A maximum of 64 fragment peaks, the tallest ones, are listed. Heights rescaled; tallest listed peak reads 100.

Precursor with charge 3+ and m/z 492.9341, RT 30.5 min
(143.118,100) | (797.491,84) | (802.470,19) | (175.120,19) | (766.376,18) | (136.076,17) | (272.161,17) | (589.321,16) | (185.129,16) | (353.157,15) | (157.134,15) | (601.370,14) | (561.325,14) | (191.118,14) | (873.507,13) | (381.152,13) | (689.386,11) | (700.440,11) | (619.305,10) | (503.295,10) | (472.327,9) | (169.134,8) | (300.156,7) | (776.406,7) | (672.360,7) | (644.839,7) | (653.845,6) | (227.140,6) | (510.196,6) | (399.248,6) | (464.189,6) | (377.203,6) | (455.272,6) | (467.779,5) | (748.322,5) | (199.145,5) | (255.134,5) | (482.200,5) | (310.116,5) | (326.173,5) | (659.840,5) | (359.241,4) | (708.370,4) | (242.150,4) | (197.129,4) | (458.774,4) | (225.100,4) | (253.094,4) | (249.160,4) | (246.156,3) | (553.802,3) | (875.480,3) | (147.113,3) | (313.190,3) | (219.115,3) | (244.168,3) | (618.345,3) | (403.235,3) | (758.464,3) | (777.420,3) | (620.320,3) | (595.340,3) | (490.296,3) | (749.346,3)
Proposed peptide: [+57.0215]-LEAGDHPVELLAR
Est. probability: 0.90
PTMs: carbamidomethylation on the N-terminus; Elemental formula: C64H105N19O21; Bond coverage: 11 of 12; Taxon: Mus musculus
Ion assignments: 175.12 [y1+], 246.16 [y2+], 359.24 [y3+], 472.33 [y4+], 601.37 [y5+], 700.44 [y6+], 797.49 [y7+], 399.25 [y7++], 467.78 [y8++], 553.80 [y10++], 589.32 [y11++], 653.85 [y12++], 300.16 [b2+], 458.77 [y8-H2O++], 644.84 [y12-H2O++], 143.12 [a1+], 272.16 [a2+], 157.13 [int LA-CO], 169.13 [int PV-CO], 185.13 [int LA], 197.13 [int PV], 225.10 [int DH-CO], 253.09 [int DH], 310.12 [int GDH], 326.17 [int PVE], 381.15 [int AGDH]

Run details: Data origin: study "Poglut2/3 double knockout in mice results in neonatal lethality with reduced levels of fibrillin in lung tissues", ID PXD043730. Sampled organism(s): Mus musculus. The sample was digested using trypsin. Peptides were fragmented with HCD and the spectra were recorded on Q Exactive.